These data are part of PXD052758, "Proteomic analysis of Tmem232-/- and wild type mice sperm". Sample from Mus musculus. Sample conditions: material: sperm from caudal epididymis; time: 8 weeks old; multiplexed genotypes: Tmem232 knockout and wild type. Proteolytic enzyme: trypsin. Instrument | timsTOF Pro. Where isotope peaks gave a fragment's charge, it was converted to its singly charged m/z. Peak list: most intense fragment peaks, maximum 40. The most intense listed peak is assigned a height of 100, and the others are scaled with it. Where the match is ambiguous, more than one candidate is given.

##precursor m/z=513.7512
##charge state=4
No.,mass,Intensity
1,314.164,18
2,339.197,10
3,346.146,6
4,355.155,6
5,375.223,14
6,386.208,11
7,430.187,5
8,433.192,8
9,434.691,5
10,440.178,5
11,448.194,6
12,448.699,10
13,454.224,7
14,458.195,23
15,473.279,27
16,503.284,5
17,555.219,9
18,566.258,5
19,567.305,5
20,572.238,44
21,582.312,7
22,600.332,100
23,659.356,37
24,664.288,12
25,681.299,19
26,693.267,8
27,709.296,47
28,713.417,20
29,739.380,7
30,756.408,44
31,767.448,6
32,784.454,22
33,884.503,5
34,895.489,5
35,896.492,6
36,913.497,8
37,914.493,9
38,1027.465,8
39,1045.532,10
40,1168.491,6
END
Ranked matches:
#1 RGEDNHWIC[+57.0215]KPWNLAR, firm, 99%
Modified residues: carbamidomethylation on C9; Formula: C90H134N30O24S; Monoisotopic mass: 2050.9908 Da; Precursor mass error: -7.3 ppm; Intensity explained: 47%; Cleavages seen: 8 of 15; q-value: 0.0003; Organism: Mus musculus; Neutral mass: 2050.976 Da
Fragment matches:
346.146,b6-H2O++
355.155,b6++
448.194,b7++
458.195,b4+
473.279,y4+
555.219,b5-NH3+
572.238,b5+
659.356,y5+
681.299,a6+
709.296,b6+
739.380,y6-NH3+
756.408,y6+
884.503,y7+
1168.491,b9+